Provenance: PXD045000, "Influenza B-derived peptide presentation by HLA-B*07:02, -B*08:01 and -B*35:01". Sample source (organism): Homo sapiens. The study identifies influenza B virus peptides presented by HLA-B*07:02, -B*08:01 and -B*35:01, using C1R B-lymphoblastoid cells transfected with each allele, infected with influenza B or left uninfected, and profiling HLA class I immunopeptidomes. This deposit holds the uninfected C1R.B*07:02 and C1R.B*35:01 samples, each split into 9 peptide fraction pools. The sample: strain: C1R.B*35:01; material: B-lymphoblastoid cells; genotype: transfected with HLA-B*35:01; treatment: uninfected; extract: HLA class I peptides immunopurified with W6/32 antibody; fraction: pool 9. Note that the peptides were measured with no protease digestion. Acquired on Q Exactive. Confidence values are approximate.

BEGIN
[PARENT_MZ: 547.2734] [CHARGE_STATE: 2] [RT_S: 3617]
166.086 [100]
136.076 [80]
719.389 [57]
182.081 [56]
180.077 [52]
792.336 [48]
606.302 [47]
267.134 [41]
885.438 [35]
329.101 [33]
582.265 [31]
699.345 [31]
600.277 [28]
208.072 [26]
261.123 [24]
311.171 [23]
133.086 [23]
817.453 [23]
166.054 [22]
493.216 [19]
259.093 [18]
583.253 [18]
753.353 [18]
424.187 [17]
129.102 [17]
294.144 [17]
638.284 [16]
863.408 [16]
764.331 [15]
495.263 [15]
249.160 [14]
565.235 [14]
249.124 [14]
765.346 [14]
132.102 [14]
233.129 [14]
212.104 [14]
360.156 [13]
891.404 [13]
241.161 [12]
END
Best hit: YPNAGLPNTF
Confidence in the match: probable
Chemical formula: C51H72N12O15
Intensity explained: 25%
Bond coverage: 3 of 9
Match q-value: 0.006
From protein: Methionine synthase (MTR, Q99707)
Protein positions: 285-294
Taxon: Homo sapiens
Measured neutral mass: 1092.532 Da
Order taken from the database: Y1-P2, N3-N8
Marked peaks: imm(Y) 136.076 | y1 166.086 | a2 233.129 | y2-H2O 249.124 | b2 261.123 | y2 267.134